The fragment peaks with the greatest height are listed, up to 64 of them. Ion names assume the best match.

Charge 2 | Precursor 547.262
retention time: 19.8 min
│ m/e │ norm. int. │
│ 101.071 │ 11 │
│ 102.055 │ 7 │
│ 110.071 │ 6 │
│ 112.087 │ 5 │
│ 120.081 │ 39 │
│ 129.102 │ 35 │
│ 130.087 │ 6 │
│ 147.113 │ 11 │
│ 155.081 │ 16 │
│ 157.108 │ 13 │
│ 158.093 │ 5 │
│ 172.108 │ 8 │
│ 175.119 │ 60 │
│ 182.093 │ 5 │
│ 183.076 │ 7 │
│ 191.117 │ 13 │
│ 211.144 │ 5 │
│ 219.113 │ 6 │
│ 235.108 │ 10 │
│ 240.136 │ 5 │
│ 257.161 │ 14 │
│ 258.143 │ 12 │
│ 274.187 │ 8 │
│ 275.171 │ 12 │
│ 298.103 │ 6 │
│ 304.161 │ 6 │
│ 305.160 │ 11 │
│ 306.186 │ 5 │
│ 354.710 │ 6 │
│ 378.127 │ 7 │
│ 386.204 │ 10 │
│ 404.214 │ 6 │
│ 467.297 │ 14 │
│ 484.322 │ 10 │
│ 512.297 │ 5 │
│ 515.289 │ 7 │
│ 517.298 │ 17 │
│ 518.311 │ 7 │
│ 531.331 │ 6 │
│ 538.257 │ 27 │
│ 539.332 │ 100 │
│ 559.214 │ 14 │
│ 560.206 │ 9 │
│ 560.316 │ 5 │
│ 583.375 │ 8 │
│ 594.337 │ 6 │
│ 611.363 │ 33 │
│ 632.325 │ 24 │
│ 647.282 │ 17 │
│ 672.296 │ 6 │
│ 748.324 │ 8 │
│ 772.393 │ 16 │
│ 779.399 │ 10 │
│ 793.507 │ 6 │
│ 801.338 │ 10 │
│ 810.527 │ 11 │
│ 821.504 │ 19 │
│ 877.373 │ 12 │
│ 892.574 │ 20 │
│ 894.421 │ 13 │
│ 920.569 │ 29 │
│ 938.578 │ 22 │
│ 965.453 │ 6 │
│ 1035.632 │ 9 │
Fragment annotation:
147.11  y1 +K
275.17  y2 +Q
404.21  y3 +E
517.30  y4 +L
632.33  y5 +D
779.40  y6 +F
894.42  y7 +D
965.45  y8 +A
129.10  y1-H2O
130.09  y1-NH3
257.16  y2-H2O
258.14  y2-NH3
386.20  y3-H2O
182.09  b2-H2O
183.08  b2-NH3
298.10  b3-NH3
559.21  b5-H2O
672.30  b6-H2O
801.34  b7-H2O
101.07  a1
172.11  a2
538.26  precursor-H2O++
378.13  DFD internal
102.06  imm E
120.08  imm F
Possible peptides:
1) QADFDLEQK (99%)
PTMs: none
Elemental formula: C47H72N12O18
Theoretical neutral mass: 1092.5088 Da
Cleavages seen: 8 of 8
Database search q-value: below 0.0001
Species: Akkermansia muciniphila
Stretches of unproven order: none
Likely co-fragmented peptide: RQNLVPLVR/2 at m/z 547.84, with y1 175.12, y2 274.19, y4 484.32, b4 512.30, b5 611.36, b7 821.50, b8 920.57, y8 938.58

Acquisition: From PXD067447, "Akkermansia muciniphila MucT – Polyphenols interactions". The origin of the sample is Akkermansia muciniphila ATCC BAA-835. Sample details: strain: MucT (ATCC BAA-835); material: cells; medium: basal medium; treatment: vehicle control; time: 21 h. The enzyme used for digestion was trypsin. Tandem mass spectra were obtained on Orbitrap Exploris 480 by means of HCD fragmentation.